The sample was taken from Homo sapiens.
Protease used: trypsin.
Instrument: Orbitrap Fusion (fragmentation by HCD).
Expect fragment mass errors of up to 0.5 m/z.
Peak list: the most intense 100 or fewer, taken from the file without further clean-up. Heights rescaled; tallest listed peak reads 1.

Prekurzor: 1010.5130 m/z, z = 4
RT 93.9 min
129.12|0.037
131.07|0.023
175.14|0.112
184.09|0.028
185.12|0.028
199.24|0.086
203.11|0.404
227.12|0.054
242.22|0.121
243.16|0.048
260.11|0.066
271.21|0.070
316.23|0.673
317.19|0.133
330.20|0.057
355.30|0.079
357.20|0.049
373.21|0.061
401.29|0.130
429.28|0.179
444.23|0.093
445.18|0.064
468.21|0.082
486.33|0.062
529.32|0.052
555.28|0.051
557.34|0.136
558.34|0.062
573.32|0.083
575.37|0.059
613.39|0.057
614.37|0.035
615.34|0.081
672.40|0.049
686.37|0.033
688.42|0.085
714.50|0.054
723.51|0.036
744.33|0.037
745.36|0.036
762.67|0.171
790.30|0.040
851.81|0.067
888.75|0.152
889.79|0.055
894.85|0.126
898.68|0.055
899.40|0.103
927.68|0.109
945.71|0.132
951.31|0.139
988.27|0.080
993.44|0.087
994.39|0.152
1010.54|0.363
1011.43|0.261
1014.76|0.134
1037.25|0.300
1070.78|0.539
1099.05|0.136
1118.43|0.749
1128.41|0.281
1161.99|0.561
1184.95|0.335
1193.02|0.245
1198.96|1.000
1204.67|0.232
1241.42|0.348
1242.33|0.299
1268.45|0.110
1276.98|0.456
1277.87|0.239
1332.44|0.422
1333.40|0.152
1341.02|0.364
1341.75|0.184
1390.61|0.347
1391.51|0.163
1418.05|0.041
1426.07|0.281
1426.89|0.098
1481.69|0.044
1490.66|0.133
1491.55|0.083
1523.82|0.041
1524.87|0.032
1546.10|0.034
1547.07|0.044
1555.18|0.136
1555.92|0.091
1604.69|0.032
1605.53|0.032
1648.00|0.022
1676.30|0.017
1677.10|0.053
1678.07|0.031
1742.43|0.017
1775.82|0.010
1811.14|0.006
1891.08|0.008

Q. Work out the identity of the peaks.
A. 468.21 -> y4, 723.51 -> y6 +RV, 1523.82 -> y13, 762.67 -> y13²⁺, 1775.82 -> y15 +HD, 945.71 -> y16²⁺ +N, 1070.78 -> y18²⁺ +LH, 1128.41 -> y19²⁺ +D, 1184.95 -> y20²⁺ +I, 790.30 -> y20³⁺, 1241.42 -> y21²⁺ +L, 1276.98 -> y22²⁺ +A, 1341.02 -> y23²⁺ +Q, 1390.61 -> y24²⁺ +V, 1426.07 -> y25²⁺ +A, 1490.66 -> y26²⁺ +E, 1555.18 -> y27²⁺ +E, 1037.25 -> y27³⁺, 1604.69 -> y28²⁺ +V, 1648.00 -> y29²⁺ +S, 1099.05 -> y29³⁺, 1161.99 -> y31³⁺ +MG, 1204.67 -> y32³⁺ +Q, 203.11 -> b2 +MA, 316.23 -> b3 +L, 429.28 -> b4 +I, 557.34 -> b5 +Q, 688.42 -> b6 +M, 129.12 -> y1-H2O, 1341.75 -> b13-H2O, 175.14 -> a2, 401.29 -> a4, 529.32 -> a5, 558.34 -> b5 iso1, 1524.87 -> y13 iso1

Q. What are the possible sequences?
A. MALIQMGSVEEAVQALIDLHNHDLGENHHLRVSFSK (prob. 99%)

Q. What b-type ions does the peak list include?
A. b2, b3, b4, b5 and b6.